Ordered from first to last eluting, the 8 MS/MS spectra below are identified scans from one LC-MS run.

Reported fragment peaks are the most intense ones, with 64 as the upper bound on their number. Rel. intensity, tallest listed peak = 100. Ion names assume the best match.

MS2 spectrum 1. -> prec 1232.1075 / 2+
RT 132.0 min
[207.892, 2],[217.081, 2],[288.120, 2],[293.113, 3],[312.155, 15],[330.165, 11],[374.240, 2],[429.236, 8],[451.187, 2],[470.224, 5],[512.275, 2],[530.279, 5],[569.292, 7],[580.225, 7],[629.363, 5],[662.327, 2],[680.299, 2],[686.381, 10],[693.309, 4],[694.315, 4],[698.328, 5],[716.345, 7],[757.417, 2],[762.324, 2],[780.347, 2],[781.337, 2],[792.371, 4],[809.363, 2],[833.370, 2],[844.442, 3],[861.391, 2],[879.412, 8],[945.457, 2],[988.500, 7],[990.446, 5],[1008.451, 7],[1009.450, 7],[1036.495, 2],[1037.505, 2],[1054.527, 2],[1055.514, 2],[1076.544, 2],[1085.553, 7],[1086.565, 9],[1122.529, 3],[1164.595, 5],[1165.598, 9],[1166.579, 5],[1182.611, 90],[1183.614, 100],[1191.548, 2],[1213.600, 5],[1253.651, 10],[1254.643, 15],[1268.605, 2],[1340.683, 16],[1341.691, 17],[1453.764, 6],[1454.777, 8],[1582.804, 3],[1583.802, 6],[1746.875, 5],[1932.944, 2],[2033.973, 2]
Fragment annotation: 217.08 (b2+) | 288.12 (internal-TGE) | 293.11 (internal-EY) | 312.16 (b3-H2O+) | 330.17 (b3+) | 374.24 (y3+) | 429.24 (b4+) | 512.28 (b5-H2O+) | 530.28 (b5+) | 569.29 (b6-H2O+) | 629.36 (y6+) | 662.33 (y15-NH3++) | 686.38 (y7+) | 698.33 (b7-H2O+) | 716.35 (b7+) | 757.42 (y8+) | 844.44 (y9+) | 861.39 (b8-H2O+) | 879.41 (b8+) | 988.50 (y11+) | 990.45 (b9-H2O+) | 1008.45 (b9+) | 1009.45 (b9+ 13C) | 1085.55 (y12+) | 1086.57 (y12+ 13C) | 1164.60 (y13-H2O+) | 1165.60 (y13-NH3+) | 1182.61 (y13+) | 1183.61 (y13+ 13C) | 1253.65 (y14+) | 1340.68 (y15+) | 1341.69 (y15+ 13C) | 1453.76 (y16+) | 1454.78 (y16+ 13C) | 1582.80 (y17+) | 1583.80 (y17+ 13C)
Leading candidate: DTLVTGEYEISAPPGSSAGPSANLK as its M+2 isotope - 0.99

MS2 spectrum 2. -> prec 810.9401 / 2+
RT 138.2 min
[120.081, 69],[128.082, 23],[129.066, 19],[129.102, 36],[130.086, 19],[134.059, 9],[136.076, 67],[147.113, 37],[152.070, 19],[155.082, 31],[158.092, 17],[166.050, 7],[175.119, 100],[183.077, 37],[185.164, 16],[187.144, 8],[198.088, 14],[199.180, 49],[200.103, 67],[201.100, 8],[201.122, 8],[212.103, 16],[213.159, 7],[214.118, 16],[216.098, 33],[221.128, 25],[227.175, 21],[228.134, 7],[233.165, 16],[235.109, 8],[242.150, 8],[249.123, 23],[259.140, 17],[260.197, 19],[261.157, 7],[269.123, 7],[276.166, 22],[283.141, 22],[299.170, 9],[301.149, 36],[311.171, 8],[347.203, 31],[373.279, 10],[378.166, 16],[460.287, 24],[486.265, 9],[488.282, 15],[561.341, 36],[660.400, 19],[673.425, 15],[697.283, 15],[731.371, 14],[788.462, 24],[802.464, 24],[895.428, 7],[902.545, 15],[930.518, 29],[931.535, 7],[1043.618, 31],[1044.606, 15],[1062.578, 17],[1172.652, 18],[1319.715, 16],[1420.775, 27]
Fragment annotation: 120.08 (imm(F)) | 129.10 (y1-H2O+) | 130.09 (y1-NH3+) | 147.11 (y1+) | 183.08 (b2-NH3+) | 200.10 (b2+) | 260.20 (y2+) | 283.14 (b3-H2O+) | 301.15 (b3+) | 373.28 (y3+) | 378.17 (internal-TFE) | 673.43 (y6+) | 802.46 (y7+) | 930.52 (y8+) | 1043.62 (y9+) | 1172.65 (y10+) | 1319.72 (y11+) | 1420.78 (y12+)
Leading candidate: AQTFELQESNVLLK as its M+1 isotope - 0.99

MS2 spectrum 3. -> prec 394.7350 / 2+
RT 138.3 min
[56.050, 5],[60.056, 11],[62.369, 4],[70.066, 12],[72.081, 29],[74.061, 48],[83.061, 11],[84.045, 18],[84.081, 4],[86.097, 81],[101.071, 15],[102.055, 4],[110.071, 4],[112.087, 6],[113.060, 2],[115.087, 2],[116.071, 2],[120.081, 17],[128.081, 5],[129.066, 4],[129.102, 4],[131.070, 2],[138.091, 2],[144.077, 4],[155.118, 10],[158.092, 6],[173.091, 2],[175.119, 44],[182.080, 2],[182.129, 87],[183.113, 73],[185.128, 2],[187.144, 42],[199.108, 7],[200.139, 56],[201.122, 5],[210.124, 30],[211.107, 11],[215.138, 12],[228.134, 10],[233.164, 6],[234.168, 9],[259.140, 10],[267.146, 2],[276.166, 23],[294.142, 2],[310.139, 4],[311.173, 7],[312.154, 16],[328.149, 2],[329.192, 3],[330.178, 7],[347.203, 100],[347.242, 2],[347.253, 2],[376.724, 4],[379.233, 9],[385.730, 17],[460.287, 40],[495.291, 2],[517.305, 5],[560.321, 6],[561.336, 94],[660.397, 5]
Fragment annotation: 72.08 (imm(V)) | 74.06 (imm(T)) | 84.05 (imm(Q-NH3)) | 86.10 (imm(L/I)) | 101.07 (a1+) | 112.09 (imm(R-NH3)) | 158.09 (y1-NH3+) | 173.09 (internal-AT) | 175.12 (y1+) | 183.11 (internal-VT-H2O) | 185.13 (internal-LA) | 187.14 (internal-TL-CO) | 200.14 (a2+) | 201.12 (internal-VT) | 210.12 (b2-H2O+) | 211.11 (b2-NH3+) | 215.14 (internal-TL) | 228.13 (b2+) | 259.14 (y2-NH3+) | 276.17 (y2+) | 311.17 (b3-H2O+) | 312.15 (b3-NH3+) | 329.19 (y3-H2O+) | 330.18 (y3-NH3+) | 347.20 (y3+) | 385.73 (precursor-H2O++) | 460.29 (y4+) | 495.29 (b5-H2O+) | 561.34 (y5+) | 660.40 (y6+)
Leading candidate: QVTLATR - 0.99

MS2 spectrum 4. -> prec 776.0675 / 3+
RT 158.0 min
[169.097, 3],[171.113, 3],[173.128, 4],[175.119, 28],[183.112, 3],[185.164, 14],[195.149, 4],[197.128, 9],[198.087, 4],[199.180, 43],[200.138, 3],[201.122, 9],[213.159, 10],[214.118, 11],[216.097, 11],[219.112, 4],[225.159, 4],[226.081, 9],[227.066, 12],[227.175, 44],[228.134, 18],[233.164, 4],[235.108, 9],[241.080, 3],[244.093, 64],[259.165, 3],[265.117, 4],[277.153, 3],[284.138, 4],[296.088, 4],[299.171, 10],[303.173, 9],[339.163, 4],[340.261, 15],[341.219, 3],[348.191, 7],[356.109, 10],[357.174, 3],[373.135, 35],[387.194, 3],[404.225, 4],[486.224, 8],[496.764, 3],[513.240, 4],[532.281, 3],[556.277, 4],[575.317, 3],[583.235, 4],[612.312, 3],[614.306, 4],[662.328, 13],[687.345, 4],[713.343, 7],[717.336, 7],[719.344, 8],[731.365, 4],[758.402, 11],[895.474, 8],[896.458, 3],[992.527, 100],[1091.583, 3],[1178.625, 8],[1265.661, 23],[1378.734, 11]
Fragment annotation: 171.11 (internal-GI) | 173.13 (internal-IS-CO) | 175.12 (y1+) | 183.11 (internal-IS-H2O) | 197.13 (internal-VP) | 200.14 (internal-LN-CO) | 201.12 (internal-IS) | 216.10 (a2+) | 226.08 (b2-H2O+) | 227.07 (b2-NH3+) | 228.13 (internal-LN) | 235.11 (internal-AY) | 244.09 (b2+) | 277.15 (internal-YI) | 299.17 (internal-NLA) | 339.16 (internal-ELN-H2O) | 341.22 (internal-LNL) | 348.19 (internal-LAY) | 356.11 (b3-NH3+) | 357.17 (internal-ELN) | 373.14 (b3+) | 486.22 (b4+) | 496.76 (y9++) | 583.24 (b5-NH3+) | 713.34 (b6+) | 758.40 (y7+) | 895.47 (y8+) | 992.53 (y9+) | 1091.58 (y10+) | 1178.63 (y11+) | 1265.66 (y12+) | 1378.73 (y13+)
Leading candidate: DQELNLAYISSVPHGGIEQVR as its M+1 isotope - 0.99

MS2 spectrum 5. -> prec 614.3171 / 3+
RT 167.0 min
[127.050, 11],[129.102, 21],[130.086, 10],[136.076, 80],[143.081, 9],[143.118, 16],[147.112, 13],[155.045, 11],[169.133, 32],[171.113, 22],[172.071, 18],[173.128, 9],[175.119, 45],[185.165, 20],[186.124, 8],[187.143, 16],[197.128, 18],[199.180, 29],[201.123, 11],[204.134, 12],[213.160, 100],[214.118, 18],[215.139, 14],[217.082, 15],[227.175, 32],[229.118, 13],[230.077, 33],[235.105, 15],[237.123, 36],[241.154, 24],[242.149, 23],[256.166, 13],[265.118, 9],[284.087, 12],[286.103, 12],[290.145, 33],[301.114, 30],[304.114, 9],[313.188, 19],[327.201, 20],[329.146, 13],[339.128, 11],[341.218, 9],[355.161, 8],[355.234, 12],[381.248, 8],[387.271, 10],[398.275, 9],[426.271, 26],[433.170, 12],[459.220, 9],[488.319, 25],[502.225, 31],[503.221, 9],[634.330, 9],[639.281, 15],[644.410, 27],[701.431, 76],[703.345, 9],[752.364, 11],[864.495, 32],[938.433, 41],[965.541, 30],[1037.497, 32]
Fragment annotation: 136.08 (imm(Y)) | 155.05 (b2-NH3+) | 172.07 (b2+) | 175.12 (y1+) | 214.12 (internal-GGV) | 284.09 (b3-NH3+) | 301.11 (b3+) | 387.27 (y3+) | 488.32 (y4+) | 644.41 (y6+) | 701.43 (y7+) | 864.50 (y8+) | 965.54 (y9+)
Leading candidate: GNEMVETITYGGVTLVR as its M+2 isotope - 0.99

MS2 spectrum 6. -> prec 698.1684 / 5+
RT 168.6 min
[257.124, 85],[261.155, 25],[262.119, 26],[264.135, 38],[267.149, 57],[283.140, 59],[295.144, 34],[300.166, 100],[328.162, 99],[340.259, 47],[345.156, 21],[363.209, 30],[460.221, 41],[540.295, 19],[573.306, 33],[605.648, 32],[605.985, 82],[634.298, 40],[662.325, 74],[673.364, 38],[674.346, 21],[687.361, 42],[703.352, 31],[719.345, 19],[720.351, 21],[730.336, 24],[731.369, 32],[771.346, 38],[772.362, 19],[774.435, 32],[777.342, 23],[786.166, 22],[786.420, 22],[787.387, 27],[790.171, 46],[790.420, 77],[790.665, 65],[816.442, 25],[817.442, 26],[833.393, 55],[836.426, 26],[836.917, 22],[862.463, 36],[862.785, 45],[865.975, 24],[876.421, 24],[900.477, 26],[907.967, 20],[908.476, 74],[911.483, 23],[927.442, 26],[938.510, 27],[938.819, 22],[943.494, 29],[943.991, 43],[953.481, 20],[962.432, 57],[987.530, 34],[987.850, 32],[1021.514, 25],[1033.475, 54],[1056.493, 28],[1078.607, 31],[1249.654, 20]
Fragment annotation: 257.12 (b4+) | 261.16 (y2+) | 300.17 (a5+) | 328.16 (b5+) | 460.22 (internal-PTFN) | 573.31 (internal-PTFNI) | 634.30 (y6+) | 730.34 (y14++) | 771.35 (y7+) | 787.39 (b9+) | 836.43 (y16++) | 862.46 (y25+++) | 911.48 (y18-CH4SO++) | 927.44 (y9+) | 943.49 (y18++) | 943.99 (y18++ 13C) | 1056.49 (y10+)
Leading candidate: GAAGAPTFNITAAITNKTIVLAM(ox)GKEGVHGGC(cam)VNK as its M+2 isotope - 0.85

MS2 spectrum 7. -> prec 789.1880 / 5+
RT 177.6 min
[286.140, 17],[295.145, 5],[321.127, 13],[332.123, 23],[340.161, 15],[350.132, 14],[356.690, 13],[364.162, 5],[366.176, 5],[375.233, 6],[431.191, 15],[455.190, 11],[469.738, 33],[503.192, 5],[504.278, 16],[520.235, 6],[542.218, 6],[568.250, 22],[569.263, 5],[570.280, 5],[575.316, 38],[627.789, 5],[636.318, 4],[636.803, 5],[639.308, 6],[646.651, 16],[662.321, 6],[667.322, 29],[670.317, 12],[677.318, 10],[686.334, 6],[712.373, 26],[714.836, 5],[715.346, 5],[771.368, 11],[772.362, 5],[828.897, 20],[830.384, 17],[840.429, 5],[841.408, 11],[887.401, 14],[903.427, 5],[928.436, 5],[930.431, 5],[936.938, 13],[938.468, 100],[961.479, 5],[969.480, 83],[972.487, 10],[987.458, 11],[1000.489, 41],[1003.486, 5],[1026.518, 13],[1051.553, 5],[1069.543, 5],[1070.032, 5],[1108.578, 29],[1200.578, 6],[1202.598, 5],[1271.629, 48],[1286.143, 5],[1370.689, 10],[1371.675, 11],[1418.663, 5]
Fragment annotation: 286.14 (internal-PTS) | 332.12 (internal-DFS-H2O) | 340.16 (b3+) | 350.13 (internal-DFS) | 356.69 (y6++) | 364.16 (internal-PEH) | 366.18 (internal-EHV) | 375.23 (y3+) | 431.19 (internal-PGFE) | 455.19 (b4+) | 469.74 (y8++) | 504.28 (y4+) | 542.22 (b5+) | 568.25 (internal-PGFEH) | 575.32 (y5+) | 627.79 (b12-H2O++) | 636.32 (y11++) | 636.80 (b12++) | 646.65 (y17+++) | 667.32 (internal-PGFEHV) | 670.32 (b6+) | 677.32 (b13-H2O++) | 686.33 (b13++) | 712.37 (y6+) | 714.84 (b14++) | 771.37 (b15++) | 828.90 (b16++) | 841.41 (y7+) | 930.43 (b8+) | 936.94 (b18-H2O++) | 938.47 (y8+) | 969.48 (y17++) | 987.46 (b9+) | 1051.55 (y9+) | 1069.54 (y19++) | 1108.58 (y10+) | 1200.58 (y21++) | 1271.63 (y11+) | 1370.69 (y12+) | 1371.68 (b13+)
Leading candidate: THTDSKPYGPTSVGLDFSLPGFEHVYGIPEHAESLR as its M+1 isotope - 0.99

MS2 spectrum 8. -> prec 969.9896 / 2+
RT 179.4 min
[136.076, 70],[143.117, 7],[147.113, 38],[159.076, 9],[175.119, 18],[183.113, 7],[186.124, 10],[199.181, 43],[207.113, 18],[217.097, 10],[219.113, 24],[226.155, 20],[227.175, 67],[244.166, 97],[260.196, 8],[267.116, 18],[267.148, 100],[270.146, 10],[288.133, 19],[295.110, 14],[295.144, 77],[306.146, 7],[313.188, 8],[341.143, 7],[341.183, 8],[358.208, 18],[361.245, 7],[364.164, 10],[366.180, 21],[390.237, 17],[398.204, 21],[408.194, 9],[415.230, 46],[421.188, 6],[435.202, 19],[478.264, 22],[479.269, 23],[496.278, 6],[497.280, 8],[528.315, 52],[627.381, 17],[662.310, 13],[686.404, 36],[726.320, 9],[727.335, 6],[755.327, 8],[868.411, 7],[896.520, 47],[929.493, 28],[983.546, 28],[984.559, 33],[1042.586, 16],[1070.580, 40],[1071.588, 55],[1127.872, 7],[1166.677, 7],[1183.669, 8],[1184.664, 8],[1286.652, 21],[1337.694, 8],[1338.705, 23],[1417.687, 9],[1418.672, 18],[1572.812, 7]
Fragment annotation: 136.08 (imm(Y)) | 147.11 (y1+) | 199.18 (a2+) | 227.18 (b2+) | 260.20 (y2+) | 341.14 (internal-NEP) | 361.25 (y3+) | 390.24 (b3+) | 408.19 (internal-LYM) | 686.40 (y6+) | 929.49 (y8+) | 1042.59 (y9+) | 1286.65 (y11+) | 1417.69 (y12+)
Leading candidate: ILYMMDEINEPDLTLK as its M+1 isotope - 0.99

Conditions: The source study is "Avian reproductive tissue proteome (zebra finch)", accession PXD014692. Organism: Taeniopygia guttata. Sample conditions: run type: fraction series; extract: RIPA buffer protein extract, SDS-PAGE in-gel tryptic digest. Digestion of the proteins employed trypsin. Instrument = Q Exactive; fragmentation = HCD.